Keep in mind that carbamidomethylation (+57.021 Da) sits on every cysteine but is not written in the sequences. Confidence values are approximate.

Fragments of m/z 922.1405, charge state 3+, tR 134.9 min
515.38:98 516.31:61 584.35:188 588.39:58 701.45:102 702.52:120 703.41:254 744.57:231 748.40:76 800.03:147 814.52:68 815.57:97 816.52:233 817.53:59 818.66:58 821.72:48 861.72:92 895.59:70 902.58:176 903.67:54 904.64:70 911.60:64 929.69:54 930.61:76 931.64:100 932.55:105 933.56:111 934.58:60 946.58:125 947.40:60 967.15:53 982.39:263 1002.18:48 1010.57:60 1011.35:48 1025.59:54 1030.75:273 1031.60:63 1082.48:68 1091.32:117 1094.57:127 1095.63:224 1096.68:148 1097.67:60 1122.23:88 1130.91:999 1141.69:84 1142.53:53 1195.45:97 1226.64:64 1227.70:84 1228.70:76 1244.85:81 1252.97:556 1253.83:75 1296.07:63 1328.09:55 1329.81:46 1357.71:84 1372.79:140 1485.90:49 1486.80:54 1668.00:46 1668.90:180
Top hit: LFDEPTVAGLAAHLDLAQSACPALQR 99%
Modified residues: only the fixed ones; Error: -0.6 ppm; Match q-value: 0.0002; From protein: Dimodular nonribosomal peptide synthase (dhbF, P45745); Protein positions: 1019-1044; Organism: Bacillus subtilis; Order not fixed by the main ion series: L1-F2, P5-T6, A11-L14, D15-A17, P22-Q25
Fragment annotation: y6 at 744.57 | y7 +A at 815.57 | y8 +S at 902.58 | y9 +Q at 1030.75 | y12 +DLA at 1329.81 | y16²⁺ at 861.72 | y18²⁺ +GL at 946.58 | y19²⁺ +A at 982.39 | y22²⁺ +PTV at 1130.91 | y23²⁺ +E at 1195.45 | y24²⁺ +D at 1252.97 | b6 at 703.41 | b9 +VAG at 930.61 | b21²⁺ at 1091.32 | b25²⁺ at 1296.07 | b10-H2O at 1025.59 | b20-H2O²⁺ at 1002.18 | y5 or b5-H2O at 584.35 | y8 M+1 at 903.67

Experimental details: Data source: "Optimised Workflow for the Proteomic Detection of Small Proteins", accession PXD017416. The sample was obtained from Bacillus subtilis subsp. subtilis str. 168. Sample details: strain: 168 trp+; material: cells; extract: trypsin digest; method: LTQ Orbitrap Elite, CID. Proteins were cut into peptides with trypsin. Acquired with CID fragmentation. Low-resolution MS/MS; allow 0.5 m/z on fragment masses.